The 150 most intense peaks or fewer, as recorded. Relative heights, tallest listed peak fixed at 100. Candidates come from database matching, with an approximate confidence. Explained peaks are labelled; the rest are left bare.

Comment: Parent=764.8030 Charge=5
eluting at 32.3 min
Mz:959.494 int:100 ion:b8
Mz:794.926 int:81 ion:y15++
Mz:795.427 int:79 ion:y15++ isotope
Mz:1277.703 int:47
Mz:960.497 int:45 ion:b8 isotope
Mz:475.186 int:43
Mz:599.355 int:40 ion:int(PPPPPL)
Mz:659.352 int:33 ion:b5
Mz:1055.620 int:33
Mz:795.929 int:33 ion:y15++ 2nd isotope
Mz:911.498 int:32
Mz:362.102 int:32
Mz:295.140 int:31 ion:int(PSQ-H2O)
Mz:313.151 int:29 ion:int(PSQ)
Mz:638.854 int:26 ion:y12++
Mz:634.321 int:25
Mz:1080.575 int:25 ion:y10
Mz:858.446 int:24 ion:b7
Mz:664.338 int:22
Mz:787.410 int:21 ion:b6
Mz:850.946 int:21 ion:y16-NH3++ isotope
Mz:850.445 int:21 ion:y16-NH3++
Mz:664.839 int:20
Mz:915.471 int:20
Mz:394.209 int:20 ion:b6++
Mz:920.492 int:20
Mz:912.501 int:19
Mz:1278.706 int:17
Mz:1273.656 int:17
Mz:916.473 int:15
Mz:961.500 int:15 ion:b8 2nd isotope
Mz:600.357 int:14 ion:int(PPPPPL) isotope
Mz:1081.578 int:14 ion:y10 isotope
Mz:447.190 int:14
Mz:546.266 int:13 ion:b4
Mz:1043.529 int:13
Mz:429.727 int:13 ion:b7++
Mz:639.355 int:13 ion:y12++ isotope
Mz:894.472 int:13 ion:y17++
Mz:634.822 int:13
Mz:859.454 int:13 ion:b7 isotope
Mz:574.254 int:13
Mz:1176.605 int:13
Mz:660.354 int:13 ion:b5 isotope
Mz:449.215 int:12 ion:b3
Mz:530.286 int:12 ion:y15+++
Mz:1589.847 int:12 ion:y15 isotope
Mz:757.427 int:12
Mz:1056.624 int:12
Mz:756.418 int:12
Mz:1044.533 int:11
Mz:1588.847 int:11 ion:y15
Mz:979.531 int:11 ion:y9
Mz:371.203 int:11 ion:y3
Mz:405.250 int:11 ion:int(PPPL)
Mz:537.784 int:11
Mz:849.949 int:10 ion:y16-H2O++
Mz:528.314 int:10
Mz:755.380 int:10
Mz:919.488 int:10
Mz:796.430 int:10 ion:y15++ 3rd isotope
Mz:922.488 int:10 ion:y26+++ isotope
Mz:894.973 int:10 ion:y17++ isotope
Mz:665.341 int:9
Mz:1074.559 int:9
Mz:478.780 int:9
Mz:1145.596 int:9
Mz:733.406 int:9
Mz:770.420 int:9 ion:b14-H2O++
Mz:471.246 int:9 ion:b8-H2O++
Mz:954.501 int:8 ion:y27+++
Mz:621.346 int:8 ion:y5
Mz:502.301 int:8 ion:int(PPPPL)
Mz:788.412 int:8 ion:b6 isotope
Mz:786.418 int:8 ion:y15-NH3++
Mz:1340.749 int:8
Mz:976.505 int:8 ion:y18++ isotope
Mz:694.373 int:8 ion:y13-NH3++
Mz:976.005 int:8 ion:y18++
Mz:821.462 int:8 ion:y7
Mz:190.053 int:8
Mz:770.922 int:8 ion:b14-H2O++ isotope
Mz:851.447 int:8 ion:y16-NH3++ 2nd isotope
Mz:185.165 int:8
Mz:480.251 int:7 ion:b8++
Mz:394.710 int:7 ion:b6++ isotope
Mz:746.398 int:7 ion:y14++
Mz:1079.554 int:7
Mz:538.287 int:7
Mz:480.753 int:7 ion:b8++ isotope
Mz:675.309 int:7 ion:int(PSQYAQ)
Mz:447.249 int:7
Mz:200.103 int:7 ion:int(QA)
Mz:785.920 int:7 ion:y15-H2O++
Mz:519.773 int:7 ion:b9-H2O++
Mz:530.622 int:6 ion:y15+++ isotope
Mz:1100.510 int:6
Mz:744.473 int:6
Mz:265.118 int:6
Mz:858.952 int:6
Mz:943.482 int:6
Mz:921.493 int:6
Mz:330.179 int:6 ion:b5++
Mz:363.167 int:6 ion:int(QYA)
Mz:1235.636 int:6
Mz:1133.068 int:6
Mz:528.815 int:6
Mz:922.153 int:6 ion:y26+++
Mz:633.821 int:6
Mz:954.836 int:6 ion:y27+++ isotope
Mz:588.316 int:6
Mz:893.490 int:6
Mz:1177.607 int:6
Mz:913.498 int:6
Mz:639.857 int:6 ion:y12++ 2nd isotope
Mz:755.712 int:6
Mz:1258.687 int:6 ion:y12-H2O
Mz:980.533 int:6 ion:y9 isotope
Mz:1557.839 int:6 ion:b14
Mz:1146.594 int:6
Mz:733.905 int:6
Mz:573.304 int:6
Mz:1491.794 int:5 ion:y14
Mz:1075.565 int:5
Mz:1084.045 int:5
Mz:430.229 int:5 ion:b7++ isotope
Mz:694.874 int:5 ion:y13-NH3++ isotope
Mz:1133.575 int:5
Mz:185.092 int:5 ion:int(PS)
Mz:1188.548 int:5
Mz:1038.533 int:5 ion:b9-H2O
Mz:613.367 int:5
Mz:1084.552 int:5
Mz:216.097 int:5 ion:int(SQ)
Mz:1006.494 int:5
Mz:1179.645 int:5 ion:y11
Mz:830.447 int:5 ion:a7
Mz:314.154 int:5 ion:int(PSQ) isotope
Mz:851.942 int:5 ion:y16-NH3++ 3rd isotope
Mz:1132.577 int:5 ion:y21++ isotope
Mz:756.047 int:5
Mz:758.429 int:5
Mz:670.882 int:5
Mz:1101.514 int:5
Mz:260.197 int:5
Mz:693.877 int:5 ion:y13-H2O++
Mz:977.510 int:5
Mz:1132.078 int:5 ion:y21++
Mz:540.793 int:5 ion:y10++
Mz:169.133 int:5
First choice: RYEPIQATPPPPPLPSQYAQPSQPVTSASLHIHSK (0.99)
Precursor error: +1.1 ppm | Bond coverage: 19 of 34 | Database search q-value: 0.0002 | Protein: Tight junction protein 1 (TJP1, Q07157) | Protein's organism: Homo sapiens | Measured neutral mass: 3818.979 Da

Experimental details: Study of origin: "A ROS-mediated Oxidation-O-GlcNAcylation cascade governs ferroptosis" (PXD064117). The sample originates from Homo sapiens. Recorded for this sample: material: gel band of OGT protein; extract: SDS-PAGE in-gel trypsin digest. Proteolysis: trypsin. MS instrument: Orbitrap Fusion Lumos | fragmentation: HCD.